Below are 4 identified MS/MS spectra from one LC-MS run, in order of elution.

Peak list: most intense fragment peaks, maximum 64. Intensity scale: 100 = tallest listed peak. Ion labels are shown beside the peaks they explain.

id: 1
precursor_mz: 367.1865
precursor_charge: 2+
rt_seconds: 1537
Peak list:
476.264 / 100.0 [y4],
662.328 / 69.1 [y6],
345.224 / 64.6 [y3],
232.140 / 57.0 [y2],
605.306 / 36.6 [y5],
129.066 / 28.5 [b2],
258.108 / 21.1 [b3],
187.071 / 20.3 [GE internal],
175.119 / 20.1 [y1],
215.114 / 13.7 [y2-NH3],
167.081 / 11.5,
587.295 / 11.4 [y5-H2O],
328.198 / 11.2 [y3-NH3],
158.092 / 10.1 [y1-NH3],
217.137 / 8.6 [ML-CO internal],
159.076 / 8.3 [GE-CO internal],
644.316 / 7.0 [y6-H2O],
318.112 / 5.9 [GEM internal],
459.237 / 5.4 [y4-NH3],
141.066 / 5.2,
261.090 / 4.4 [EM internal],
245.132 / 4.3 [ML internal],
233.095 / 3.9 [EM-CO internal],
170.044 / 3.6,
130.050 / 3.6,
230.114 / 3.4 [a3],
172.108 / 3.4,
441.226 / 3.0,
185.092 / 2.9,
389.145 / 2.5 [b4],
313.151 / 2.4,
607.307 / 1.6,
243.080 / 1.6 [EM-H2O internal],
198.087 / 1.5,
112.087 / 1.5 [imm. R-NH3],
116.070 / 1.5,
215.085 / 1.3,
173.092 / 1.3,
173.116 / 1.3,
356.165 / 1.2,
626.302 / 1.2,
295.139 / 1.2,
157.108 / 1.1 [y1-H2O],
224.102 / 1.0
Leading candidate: AGEMLGR
Confidence in the match: 0.99
Next best: none
Precursor mass error: -0.6 ppm; Protein: N-acetyl-D-glucosamine kinase (NAGK, Q9UJ70); Protein's organism: Homo sapiens

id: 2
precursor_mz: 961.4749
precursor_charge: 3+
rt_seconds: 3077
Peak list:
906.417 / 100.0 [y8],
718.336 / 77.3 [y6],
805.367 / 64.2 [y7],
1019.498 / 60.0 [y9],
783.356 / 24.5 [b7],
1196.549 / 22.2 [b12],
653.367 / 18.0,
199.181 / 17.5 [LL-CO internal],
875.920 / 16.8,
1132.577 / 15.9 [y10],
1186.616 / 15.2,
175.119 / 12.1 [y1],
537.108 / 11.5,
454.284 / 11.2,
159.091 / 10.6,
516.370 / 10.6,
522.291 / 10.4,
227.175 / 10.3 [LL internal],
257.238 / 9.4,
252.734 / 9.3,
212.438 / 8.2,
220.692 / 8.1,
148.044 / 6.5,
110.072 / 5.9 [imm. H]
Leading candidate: FAGQNQHPSGATPTLNQLLTSPSPMMR picked at isotope +1
Confidence in the match: 0.85
Next best: other, 0.15
Protein: AT-rich interactive domain-containing protein 1B (ARID1B, Q8NFD5); Protein's organism: Homo sapiens

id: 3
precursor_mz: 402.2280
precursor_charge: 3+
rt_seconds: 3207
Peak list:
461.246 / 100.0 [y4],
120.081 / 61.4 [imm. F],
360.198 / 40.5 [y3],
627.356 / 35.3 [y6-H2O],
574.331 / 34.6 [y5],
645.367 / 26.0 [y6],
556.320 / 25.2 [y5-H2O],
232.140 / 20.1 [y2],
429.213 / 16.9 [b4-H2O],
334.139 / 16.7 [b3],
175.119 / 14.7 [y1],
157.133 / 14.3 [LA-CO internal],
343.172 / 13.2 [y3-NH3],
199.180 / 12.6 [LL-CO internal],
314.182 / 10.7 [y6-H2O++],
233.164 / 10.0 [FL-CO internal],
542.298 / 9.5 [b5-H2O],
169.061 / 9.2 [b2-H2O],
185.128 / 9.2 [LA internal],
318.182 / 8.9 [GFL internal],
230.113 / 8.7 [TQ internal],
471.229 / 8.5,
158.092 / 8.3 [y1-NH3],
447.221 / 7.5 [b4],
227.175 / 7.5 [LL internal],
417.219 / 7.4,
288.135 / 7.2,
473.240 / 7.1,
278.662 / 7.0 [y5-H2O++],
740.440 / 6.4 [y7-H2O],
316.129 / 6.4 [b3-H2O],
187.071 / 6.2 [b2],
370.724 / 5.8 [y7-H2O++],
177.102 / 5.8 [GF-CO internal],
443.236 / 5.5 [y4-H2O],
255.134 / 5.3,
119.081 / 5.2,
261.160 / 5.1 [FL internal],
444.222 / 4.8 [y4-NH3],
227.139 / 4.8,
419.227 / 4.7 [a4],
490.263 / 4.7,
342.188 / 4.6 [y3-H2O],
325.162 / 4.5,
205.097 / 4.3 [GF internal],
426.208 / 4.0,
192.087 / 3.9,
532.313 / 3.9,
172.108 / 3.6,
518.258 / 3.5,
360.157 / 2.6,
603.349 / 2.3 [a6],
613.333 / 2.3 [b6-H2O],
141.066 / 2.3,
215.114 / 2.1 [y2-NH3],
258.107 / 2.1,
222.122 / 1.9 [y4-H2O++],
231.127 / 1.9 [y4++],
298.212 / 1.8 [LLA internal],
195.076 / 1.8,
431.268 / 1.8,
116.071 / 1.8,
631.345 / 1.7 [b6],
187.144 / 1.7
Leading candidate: EGFLLALTQGR
Confidence in the match: 0.99
Next best: none
Precursor mass error: +0.8 ppm; Protein: N-acetyl-D-glucosamine kinase (NAGK, Q9UJ70); Protein's organism: Homo sapiens

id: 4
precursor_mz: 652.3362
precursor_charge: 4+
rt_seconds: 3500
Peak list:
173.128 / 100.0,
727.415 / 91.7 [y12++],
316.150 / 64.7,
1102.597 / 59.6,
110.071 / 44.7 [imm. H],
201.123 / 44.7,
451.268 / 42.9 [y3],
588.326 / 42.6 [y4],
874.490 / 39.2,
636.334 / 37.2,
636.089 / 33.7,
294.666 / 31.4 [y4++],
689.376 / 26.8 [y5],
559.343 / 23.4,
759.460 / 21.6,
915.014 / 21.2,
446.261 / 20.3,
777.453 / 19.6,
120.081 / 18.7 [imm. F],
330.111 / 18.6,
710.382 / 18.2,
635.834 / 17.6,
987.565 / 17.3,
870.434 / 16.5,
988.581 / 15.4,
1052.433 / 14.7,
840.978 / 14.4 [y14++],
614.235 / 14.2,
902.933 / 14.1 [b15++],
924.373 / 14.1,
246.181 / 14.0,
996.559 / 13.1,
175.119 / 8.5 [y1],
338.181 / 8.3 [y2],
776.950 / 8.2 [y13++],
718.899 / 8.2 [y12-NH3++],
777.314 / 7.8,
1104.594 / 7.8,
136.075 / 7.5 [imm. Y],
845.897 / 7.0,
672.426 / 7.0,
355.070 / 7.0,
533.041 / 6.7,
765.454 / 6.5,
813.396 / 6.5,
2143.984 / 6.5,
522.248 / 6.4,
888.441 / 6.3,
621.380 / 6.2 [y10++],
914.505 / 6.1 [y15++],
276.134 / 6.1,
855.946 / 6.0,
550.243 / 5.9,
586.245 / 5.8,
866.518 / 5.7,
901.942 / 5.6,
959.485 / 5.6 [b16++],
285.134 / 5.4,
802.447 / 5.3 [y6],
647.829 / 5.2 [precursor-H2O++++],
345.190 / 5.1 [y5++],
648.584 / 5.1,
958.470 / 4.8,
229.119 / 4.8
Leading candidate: Q(deam)AMFHYFQVPDRLGILTHLYR
Confidence in the match: 0.95
Next best: none
Precursor mass error: -4.1 ppm; Protein: N-acetyl-D-glucosamine kinase (NAGK, Q9UJ70); Protein's organism: Homo sapiens

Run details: organism=Homo sapiens. Protein digestion was performed with trypsin. Spectra were acquired by HCD fragmentation.